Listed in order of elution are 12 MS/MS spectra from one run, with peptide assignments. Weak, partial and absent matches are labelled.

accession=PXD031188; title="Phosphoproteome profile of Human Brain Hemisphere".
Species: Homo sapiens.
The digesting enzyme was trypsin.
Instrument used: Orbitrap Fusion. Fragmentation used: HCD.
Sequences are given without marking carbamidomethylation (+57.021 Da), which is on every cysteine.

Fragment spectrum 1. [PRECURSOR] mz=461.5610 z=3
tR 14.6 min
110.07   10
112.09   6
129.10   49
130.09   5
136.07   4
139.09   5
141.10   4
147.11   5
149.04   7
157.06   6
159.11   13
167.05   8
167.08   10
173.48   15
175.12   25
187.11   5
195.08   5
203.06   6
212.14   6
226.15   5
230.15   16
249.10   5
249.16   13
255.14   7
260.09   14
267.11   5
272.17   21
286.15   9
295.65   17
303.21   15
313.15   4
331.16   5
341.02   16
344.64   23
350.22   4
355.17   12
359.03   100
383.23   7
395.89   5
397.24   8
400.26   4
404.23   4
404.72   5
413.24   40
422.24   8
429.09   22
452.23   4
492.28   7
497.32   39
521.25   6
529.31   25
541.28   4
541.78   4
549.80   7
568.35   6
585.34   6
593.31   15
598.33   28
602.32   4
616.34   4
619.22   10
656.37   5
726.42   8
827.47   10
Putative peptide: VSDGVTKS[Phospho]PEKR (strong, 90%); or VSDGVT[Phospho]KSPEKR (very weak, 10%)
Localization is not certain.
Marked peaks for the first candidate:
immonium R-NH3 112.09
a2 159.11
y1 175.12
b2 187.11
int. SDG 260.09
y2 303.21
y9-H3PO4++ 492.28
y4 529.31
y10-H3PO4++ 549.80
y11-H3PO4++ 593.31
y5-H3PO4 598.33
y6-H3PO4 726.42
y7-H3PO4 827.47

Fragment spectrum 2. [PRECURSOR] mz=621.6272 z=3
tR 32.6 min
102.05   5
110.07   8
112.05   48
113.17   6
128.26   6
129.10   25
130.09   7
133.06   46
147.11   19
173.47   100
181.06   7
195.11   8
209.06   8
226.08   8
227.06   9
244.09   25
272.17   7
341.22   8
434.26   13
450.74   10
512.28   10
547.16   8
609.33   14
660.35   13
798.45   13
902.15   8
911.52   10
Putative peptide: DQTTS[Phospho]TTHINHISTVK (weak, 45%); or DQTTST[Phospho]THINHISTVK (very weak, 25%); or DQTTSTT[Phospho]HINHISTVK (very weak, 15%)
Localization is not certain.
Marked peaks for the first candidate:
immonium H 110.07
y1-H2O 129.10
y1-NH3 130.09
y1 147.11
b2-H2O 226.08
b2-NH3 227.06
b2 244.09
y4 434.26
y12-H3PO4++ 660.35
y7 798.45
y8 911.52

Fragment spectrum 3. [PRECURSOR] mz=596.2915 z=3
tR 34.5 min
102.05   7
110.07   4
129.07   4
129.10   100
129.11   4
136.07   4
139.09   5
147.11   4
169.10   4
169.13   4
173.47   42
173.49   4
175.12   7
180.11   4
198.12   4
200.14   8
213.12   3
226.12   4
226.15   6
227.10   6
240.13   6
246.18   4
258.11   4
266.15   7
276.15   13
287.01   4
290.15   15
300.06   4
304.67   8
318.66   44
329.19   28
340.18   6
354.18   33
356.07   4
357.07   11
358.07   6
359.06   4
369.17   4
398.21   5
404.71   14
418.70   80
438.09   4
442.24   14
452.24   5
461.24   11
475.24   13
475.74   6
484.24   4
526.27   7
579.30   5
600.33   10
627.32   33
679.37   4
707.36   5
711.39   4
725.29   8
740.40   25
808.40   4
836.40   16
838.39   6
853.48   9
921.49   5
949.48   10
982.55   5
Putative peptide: ARVDHGAEIITQS[Phospho]PGR (very strong, 99%)
Marked peaks:
immonium E 102.05
immonium H 110.07
int. GA 129.07
immonium R 129.11
y1 175.12
int. GAE 258.11
b5++ 290.15
b6++ 318.66
y3 329.19
b7++ 354.18
y4-H3PO4 398.21
b8++ 418.70
b4 442.24
b9++ 475.24
y5-H3PO4 526.27
b5 579.30
y6-H3PO4 627.32
b7 707.36
y6 725.29
y7-H3PO4 740.40
a8 808.40
b8 836.40
y8-H3PO4 853.48
a9 921.49
b9 949.48

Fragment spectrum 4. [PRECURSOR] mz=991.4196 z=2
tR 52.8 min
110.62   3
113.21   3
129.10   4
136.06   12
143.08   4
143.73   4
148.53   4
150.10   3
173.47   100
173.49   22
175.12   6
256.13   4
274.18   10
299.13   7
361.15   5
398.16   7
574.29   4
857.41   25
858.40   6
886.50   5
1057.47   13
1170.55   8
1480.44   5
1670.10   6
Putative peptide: AASSPDGQLMS[Phospho]PGENGEVR (strong, 90%)
Marked peaks:
b2 143.08
y1 175.12
y2 274.18
b4-H2O 299.13
int. PDGQ 398.16
y5 574.29
y8 857.41
y10-H3PO4 1057.47
y11-H3PO4 1170.55

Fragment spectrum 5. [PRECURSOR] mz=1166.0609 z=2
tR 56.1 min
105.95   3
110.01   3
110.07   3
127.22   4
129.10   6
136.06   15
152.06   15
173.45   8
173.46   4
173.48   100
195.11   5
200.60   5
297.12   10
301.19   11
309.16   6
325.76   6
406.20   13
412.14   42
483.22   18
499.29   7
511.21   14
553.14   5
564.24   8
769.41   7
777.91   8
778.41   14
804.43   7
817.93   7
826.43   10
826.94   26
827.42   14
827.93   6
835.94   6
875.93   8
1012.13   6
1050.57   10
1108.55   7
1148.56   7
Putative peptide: [Gln->pyro-Glu]-QGQDVAPPPNPVPQRTS[Phospho]PTGPK (moderate, 75%); or [Gln->pyro-Glu]-QGQDVAPPPNPVPQRT[Phospho]SPTGPK (very weak, 15%)
Localization is not certain.
Marked peaks for the first candidate:
y1-H2O 129.10
b3 297.12
y3 301.19
int. PPN 309.16
int. PPPN 406.20
b4 412.14
a5 483.22
y5 499.29
b5 511.21
b6-H2O 564.24
y15-H3PO4++ 777.91
y10-H3PO4 1050.57
y10 1148.56

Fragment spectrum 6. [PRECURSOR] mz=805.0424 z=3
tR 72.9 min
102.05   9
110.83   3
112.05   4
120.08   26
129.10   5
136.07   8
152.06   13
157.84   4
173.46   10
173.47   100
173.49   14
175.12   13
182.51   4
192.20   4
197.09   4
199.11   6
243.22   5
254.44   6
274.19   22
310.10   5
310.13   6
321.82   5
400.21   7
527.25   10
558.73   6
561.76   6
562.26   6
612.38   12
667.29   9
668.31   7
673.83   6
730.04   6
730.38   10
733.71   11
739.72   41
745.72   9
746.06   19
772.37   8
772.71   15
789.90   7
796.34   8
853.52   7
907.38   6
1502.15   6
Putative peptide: GWRPS[Phospho]SREDS[Phospho]LEAGLPLQVR (weak, 50%); or GWRPSS[Phospho]REDS[Phospho]LEAGLPLQVR (weak, 40%)
Localization is not certain.
Marked peaks for the first candidate:
immonium E 102.05
y1 175.12
y2 274.19
b3 400.21
b9-H3PO4++ 527.25
y5 612.38
y8 853.52
b7 907.38

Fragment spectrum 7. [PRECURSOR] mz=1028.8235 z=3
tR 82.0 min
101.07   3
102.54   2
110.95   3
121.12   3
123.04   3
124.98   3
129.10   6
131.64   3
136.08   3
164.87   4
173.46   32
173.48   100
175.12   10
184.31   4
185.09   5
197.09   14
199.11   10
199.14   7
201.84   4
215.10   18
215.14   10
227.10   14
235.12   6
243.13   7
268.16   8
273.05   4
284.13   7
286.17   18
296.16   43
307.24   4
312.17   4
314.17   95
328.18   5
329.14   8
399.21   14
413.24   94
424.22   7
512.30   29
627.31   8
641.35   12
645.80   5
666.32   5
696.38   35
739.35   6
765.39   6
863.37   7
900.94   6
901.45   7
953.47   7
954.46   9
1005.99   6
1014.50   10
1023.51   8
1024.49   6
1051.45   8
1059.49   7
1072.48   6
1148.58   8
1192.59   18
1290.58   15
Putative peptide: [Acetyl]-ATVVVEATEPEPSGSIANPAASTS[Phospho]PSLSHR (strong, 90%)
Marked peaks:
y1 175.12
int. PS 185.09
b2-H2O 197.09
int. EP-CO 199.11
int. VV 199.14
b2 215.10
int. EP 227.10
a3 286.17
b3-H2O 296.16
y2 312.17
b3 314.17
int. VVE 328.18
int. PSGS 329.14
y3 399.21
b4 413.24
b5 512.30
b6 641.35
y12++ 645.80
y6 696.38
y7 863.37
y9-H3PO4 953.47
y9 1051.45
y12-H3PO4 1192.59
y12 1290.58

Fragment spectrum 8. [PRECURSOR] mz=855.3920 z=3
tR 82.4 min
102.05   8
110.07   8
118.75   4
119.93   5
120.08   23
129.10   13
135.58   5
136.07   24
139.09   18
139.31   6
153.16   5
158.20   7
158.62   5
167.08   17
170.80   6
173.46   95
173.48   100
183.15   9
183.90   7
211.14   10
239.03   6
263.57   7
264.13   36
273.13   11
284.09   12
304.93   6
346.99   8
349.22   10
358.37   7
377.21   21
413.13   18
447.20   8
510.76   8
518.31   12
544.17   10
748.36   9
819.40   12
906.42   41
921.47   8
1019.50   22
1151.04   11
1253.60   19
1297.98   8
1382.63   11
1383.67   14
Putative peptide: S[Phospho]PPLIGSESAYESFLSADDKASGR (strong, 85%)
Marked peaks:
immonium E 102.05
immonium F 120.08
immonium Y 136.07
b2-H3PO4 167.08
b3-H3PO4 264.13
b4-H3PO4 377.21
y5 518.31
y7 748.36
y8 819.40
y9 906.42
b10-H3PO4 921.47
y10 1019.50
y12 1253.60
y13 1382.63

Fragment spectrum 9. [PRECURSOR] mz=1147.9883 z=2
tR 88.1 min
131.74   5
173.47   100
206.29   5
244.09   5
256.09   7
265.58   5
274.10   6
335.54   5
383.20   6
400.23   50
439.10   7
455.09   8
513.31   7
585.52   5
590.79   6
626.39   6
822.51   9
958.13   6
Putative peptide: DSALQDTDDS[Phospho]DDDPVLIPGAR (weak, 60%); or DSALQDT[Phospho]DDSDDDPVLIPGAR (very weak, 25%)
Localization is not certain.
Marked peaks for the first candidate:
b3-H2O 256.09
b3 274.10
y4-NH3 383.20
y4 400.23
y5 513.31
y6 626.39
y8 822.51

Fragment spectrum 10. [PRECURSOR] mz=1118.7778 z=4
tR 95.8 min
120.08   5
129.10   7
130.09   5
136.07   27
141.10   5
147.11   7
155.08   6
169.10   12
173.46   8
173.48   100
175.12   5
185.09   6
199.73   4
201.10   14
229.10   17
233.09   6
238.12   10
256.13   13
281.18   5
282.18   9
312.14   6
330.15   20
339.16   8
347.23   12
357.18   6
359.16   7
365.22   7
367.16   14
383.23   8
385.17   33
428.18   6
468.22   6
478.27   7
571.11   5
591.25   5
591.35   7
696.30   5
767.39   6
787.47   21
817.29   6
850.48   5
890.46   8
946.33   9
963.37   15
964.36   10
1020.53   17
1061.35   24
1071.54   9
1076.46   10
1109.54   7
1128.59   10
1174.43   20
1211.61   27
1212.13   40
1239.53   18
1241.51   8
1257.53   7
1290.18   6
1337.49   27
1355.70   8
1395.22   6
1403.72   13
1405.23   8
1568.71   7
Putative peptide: RSDS[Phospho]YQEDIYPMTPGTEPALTPDEWLGGINRDPVLMSLK (strong, 85%); or RS[Phospho]DSYQEDIYPMTPGTEPALTPDEWLGGINRDPVLMSLK (very weak, 5%)
Localization is not certain.
Marked peaks for the first candidate:
y1-H2O 129.10
y1-NH3 130.09
immonium Y 136.07
y1 147.11
int. TPG-H2O 238.12
int. TPG 256.13
int. PAL 282.18
int. PMT-H2O 312.14
int. PMT 330.15
y3 347.23
int. TPGT 357.18
b3 359.16
int. PALT 383.23
int. PGTE 385.17
b4-H3PO4 428.18
y4 478.27
b5-H3PO4 591.25
y5 591.35
y7 787.47
b6 817.29
b7 946.33
b8-H3PO4 963.37
y18++ 1020.53
b8 1061.35
b9-H3PO4 1076.46
b9 1174.43
b10-H3PO4 1239.53
b10 1337.49
y26-NH3++ 1395.22
y26++ 1403.72

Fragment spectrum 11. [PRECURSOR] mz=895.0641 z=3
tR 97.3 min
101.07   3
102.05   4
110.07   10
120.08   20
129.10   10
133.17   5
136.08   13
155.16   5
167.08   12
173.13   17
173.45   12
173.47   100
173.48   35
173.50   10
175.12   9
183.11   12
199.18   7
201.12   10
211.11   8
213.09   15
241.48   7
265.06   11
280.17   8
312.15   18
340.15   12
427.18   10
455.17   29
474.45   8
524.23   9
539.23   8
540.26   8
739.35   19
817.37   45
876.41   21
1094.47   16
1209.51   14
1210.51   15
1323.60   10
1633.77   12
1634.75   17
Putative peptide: SLPS[Phospho]LEDIDPDVLDSMHSLGCFR (weak, 60%); or S[Phospho]LPSLEDIDPDVLDSMHSLGCFR (very weak, 30%)
Localization is not certain.
Marked peaks for the first candidate:
immonium E 102.05
immonium H 110.07
immonium F 120.08
a2 173.13
y1 175.12
b2-H2O 183.11
b2 201.12
b3-H2O 280.17
int. PDV 312.15
int. DPDV 427.18
y4 539.23
y6 739.35
y14++ 817.37
y7 876.41
y9 1094.47
y10 1209.51
y10 13C 1210.51

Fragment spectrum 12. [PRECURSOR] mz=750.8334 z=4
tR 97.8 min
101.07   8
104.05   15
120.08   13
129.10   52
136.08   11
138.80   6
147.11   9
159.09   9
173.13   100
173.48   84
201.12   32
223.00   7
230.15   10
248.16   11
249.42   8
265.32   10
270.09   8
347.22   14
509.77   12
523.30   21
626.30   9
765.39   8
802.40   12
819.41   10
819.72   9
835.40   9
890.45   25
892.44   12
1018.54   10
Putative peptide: SLMS[Phospho]S[Phospho]PEDLTKDFEELKAEEVDVTK (weak, 55%); or SLMSS[Phospho]PEDLT[Phospho]KDFEELKAEEVDVTK (very weak, 25%); or SLMS[Phospho]SPEDLT[Phospho]KDFEELKAEEVDVTK (very weak, 5%)
Localization is not certain.
Marked peaks for the first candidate:
immonium M 104.05
immonium F 120.08
y1-H2O 129.10
y1 147.11
a2 173.13
b2 201.12
y2-H2O 230.15
y2 248.16
y3 347.22
y9++ 509.77
y7 819.41
y8 890.45
y9 1018.54